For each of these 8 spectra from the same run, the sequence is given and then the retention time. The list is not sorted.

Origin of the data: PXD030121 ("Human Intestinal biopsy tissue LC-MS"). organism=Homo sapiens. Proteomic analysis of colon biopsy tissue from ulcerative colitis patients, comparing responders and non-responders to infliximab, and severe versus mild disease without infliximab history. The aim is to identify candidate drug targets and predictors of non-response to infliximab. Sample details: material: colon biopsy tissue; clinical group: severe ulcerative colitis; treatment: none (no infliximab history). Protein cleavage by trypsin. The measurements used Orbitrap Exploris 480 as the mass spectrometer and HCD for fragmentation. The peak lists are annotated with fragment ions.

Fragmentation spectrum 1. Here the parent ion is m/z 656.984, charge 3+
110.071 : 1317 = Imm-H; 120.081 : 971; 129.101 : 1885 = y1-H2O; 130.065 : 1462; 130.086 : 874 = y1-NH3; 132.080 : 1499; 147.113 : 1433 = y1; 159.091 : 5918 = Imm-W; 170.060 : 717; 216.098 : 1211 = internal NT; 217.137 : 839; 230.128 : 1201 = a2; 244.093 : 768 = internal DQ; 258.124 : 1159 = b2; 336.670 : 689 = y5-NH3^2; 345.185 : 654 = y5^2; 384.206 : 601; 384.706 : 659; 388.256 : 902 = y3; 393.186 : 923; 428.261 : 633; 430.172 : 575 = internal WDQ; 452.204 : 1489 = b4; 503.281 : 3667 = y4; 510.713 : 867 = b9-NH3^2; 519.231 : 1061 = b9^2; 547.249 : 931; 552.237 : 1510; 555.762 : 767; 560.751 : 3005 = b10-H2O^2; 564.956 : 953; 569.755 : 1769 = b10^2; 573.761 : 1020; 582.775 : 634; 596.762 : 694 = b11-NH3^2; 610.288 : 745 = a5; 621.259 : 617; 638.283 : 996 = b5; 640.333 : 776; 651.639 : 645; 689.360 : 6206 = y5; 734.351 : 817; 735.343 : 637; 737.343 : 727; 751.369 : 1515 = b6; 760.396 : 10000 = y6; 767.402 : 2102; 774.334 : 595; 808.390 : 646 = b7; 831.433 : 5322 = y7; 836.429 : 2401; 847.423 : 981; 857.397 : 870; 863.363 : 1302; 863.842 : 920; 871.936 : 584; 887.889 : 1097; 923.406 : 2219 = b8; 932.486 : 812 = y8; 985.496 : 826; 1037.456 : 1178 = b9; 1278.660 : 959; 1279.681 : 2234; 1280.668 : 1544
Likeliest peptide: WAGHWLGDNTAAWDQLK - 99%
RT: 63.7 min

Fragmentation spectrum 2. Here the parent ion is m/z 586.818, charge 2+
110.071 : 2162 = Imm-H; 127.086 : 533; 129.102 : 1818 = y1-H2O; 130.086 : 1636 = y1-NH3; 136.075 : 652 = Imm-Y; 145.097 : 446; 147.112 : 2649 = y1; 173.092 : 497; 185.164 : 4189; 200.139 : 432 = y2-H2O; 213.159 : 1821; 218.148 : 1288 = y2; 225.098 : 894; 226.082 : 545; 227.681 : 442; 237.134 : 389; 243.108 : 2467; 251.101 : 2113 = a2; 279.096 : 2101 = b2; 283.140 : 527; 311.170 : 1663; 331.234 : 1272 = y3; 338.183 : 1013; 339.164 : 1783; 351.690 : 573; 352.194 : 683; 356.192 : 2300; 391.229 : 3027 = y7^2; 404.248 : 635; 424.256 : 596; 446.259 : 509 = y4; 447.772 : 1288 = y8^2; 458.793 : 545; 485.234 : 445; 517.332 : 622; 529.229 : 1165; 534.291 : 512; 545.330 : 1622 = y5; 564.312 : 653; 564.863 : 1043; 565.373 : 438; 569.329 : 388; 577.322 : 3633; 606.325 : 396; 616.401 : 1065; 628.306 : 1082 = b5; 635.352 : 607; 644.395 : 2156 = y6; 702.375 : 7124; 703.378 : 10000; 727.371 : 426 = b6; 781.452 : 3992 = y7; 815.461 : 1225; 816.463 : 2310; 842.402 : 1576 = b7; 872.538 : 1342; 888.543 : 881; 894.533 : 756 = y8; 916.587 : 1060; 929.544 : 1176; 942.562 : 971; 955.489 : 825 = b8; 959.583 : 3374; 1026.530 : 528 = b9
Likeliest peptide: DYIHVVDLAK - 99%
RT: 46.4 min

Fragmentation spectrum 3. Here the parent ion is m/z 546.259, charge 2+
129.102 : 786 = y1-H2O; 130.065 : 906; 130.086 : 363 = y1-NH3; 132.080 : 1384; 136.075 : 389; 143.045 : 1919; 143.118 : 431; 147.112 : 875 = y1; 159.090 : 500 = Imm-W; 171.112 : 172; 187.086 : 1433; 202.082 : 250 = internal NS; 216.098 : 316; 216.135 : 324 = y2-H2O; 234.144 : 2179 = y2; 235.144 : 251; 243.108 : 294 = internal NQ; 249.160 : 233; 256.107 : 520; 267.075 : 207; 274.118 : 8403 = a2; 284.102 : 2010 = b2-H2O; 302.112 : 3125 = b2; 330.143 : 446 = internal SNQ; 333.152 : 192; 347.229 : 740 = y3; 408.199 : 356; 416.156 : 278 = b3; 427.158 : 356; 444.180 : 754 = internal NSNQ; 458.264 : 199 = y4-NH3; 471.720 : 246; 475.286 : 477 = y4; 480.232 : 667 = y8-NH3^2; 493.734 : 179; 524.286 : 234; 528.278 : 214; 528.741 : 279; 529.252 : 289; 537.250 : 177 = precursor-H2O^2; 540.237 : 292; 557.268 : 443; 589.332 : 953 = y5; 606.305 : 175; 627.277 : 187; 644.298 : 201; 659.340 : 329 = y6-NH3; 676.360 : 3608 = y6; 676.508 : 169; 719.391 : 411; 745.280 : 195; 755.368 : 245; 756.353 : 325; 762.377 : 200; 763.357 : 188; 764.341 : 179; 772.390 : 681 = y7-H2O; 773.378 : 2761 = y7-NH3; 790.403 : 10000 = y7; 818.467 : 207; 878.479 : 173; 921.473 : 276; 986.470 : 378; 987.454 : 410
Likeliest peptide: DWNSNQISK - 99%
RT: 15.5 min

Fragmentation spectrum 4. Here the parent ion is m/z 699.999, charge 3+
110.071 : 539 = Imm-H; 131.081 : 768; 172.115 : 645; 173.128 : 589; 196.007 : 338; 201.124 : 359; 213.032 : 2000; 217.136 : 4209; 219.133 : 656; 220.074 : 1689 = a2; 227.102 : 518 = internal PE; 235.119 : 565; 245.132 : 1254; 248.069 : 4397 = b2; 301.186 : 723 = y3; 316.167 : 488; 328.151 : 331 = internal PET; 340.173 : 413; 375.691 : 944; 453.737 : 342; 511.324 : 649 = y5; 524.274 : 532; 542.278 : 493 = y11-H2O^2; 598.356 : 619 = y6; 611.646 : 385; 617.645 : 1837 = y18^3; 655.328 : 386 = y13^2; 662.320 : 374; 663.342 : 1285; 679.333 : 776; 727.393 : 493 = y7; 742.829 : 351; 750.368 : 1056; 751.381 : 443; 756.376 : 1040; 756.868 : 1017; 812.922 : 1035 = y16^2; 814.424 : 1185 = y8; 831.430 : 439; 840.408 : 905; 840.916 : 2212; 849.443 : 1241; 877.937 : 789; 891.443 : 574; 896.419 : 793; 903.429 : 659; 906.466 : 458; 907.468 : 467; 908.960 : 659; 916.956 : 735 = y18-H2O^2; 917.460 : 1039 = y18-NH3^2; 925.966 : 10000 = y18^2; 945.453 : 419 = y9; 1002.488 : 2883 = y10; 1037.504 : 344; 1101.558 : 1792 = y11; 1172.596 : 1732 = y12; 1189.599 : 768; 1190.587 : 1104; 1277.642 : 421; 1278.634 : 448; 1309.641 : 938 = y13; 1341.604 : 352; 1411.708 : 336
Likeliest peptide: SC(+57.02)PETLTHAVGMSESPIGPK - 99%
RT: 42.8 min

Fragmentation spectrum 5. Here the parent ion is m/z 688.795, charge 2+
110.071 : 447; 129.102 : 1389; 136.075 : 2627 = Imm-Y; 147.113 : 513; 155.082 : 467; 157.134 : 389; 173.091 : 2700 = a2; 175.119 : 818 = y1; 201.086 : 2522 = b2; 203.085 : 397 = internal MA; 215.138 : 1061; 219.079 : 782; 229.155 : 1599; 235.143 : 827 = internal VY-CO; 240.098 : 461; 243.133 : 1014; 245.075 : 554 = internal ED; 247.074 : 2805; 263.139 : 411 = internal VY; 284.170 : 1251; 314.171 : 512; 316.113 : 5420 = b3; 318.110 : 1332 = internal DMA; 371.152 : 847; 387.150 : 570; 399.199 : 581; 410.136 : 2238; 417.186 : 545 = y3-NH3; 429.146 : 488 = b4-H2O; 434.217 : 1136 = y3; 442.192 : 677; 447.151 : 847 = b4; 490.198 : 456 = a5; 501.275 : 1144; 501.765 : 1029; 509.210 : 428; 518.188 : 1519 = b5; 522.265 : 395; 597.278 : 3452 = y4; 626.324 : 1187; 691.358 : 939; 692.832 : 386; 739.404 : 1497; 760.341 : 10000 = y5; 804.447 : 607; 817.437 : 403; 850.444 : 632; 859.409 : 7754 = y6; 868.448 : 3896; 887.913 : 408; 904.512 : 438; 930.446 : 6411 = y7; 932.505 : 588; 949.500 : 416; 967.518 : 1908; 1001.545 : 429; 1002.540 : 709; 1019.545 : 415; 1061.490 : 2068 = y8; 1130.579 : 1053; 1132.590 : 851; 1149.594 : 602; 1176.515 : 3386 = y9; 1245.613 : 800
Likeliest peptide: AEDMAVYYC(+57.02)VR - 90%
Likely interfering peptide: MDYVEINIDHK/2 at m/z 688.83, with y1 147.113, b2 247.074, y2 284.170, y3 399.199, b3 410.136, y5 626.324, y6 739.404, y7 868.448, y8 967.518, y9 1130.579, y10 1245.613
RT: 39.0 min

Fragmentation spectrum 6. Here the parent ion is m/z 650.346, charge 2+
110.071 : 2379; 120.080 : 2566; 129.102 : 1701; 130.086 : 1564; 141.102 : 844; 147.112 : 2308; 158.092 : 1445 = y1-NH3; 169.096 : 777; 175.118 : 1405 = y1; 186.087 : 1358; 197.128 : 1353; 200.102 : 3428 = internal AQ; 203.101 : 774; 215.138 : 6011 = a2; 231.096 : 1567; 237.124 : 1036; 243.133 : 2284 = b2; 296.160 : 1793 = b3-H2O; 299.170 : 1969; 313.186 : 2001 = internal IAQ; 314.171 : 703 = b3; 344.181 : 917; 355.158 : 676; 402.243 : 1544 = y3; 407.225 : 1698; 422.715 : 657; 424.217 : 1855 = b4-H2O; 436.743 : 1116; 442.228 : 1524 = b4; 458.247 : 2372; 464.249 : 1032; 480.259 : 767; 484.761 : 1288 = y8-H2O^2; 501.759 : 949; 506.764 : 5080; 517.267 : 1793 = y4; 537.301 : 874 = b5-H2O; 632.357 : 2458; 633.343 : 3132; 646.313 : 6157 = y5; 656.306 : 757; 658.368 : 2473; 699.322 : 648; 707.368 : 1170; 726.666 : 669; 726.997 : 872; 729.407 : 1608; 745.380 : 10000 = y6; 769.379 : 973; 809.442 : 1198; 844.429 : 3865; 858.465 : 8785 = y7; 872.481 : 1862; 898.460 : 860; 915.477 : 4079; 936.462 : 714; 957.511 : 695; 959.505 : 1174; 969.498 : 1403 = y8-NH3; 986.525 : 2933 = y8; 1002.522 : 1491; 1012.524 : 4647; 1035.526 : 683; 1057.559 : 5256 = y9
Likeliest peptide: EIAQLVEDVQR - 99%
RT: 45.5 min

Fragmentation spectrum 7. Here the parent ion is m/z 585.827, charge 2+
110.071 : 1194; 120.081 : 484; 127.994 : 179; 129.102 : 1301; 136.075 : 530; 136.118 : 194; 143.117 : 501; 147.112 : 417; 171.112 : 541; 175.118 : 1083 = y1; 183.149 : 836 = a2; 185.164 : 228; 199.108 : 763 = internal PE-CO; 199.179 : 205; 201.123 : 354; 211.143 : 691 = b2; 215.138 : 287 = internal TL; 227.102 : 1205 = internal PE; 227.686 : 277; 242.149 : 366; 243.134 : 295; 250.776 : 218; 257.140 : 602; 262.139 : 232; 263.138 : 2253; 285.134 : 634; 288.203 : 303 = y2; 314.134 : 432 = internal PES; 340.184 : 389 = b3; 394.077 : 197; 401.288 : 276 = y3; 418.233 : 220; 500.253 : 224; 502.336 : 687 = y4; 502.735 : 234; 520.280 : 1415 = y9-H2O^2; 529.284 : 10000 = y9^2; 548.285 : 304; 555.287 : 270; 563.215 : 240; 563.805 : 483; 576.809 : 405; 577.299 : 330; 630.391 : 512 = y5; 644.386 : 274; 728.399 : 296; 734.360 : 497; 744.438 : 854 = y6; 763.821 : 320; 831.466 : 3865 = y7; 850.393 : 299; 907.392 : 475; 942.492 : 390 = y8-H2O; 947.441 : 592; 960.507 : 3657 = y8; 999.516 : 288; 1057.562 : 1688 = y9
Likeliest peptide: LPESNQTLLR - 99%
RT: 29.6 min

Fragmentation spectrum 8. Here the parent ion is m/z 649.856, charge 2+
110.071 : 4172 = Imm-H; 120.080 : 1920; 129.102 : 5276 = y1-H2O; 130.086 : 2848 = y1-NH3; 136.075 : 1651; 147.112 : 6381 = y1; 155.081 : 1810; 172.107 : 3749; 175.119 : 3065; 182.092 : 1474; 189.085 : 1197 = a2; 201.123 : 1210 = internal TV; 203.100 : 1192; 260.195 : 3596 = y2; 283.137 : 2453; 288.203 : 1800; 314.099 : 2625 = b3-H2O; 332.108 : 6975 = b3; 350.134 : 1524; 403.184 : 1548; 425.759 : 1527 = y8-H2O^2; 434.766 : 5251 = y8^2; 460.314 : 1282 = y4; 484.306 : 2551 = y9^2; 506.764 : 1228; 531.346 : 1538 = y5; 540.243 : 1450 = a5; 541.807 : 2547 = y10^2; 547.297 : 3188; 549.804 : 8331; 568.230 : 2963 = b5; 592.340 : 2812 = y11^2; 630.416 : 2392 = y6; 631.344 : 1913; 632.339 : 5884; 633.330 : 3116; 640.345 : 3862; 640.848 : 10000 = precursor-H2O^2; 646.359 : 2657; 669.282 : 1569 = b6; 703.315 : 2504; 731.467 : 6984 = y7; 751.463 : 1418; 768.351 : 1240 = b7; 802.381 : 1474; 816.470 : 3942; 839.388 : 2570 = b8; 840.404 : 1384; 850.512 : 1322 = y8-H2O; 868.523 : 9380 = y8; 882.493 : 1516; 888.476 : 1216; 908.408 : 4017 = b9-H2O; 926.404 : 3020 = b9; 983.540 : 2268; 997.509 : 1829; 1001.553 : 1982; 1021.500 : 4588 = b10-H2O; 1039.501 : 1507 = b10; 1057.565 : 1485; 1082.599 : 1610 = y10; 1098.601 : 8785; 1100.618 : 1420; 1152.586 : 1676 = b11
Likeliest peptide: DTDVHTVASLLK - 90%
RT: 45.7 min